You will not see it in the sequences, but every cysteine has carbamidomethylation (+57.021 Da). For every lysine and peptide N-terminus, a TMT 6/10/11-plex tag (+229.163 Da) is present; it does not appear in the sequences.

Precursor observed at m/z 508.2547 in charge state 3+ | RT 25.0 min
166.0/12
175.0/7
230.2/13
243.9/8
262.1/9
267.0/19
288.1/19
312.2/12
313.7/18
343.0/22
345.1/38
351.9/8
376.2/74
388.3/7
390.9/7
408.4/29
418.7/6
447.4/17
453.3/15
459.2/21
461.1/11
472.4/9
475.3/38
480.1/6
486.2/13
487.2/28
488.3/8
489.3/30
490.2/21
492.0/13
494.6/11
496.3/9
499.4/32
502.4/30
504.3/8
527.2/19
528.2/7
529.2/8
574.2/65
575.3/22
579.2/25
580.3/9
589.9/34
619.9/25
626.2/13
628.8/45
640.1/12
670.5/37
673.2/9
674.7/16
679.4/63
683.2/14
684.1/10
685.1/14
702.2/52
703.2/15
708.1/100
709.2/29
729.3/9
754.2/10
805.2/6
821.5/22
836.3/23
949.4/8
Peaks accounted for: y1 at 175.0 | y2 at 312.2 | y3 at 459.2 | y3 2+ at 230.2 | y4 at 574.2 | y5 at 702.2 | y5 2+ at 351.9 | y6 2+ at 408.4 | y9 2+ at 589.9 | b1 at 345.1 | b3 at 579.2 | b4 at 708.1 | b6 at 949.4 | b6 2+ at 475.3 | b9 2+ at 674.7 | a2 at 480.1 | parent-H2O 3+ at 502.4 | y4 13C at 575.3 | b3 13C at 580.3 | y5 13C at 703.2 | b4 13C at 709.2
Leading candidate: DYAEIQDFHR
Certainty: secure, 99%
Molecular formula: C65[13C]4H100N17[15N]O21 | Monoisotopic mass: 1521.7415 Da | Matched intensity: 43% | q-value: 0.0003 | Source protein: Partitioning defective 3 homolog (PARD3, Q8TEW0) | Position in protein: 1079-1088 | Organism: Homo sapiens | Precursor neutral mass: 1521.742 Da

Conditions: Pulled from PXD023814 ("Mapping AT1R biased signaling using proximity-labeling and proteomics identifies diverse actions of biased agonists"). Origin (species): Homo sapiens. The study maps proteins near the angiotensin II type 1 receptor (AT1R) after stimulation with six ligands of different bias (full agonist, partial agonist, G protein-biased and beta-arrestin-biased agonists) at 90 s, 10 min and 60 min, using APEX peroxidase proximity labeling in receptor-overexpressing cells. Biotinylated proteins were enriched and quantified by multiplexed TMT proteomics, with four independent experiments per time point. Sample conditions: material: cells (streptavidin-enriched proximity-labeled proteins); genotype: doxycycline-inducible AT1R-APEX overexpression; extract: biotin-streptavidin enrichment; method: TMT multiplexed labeling, Orbitrap. Digestion: trypsin. The technique used to fragment the peptides was CID. MS2 resolution: low (0.5 m/z tolerance).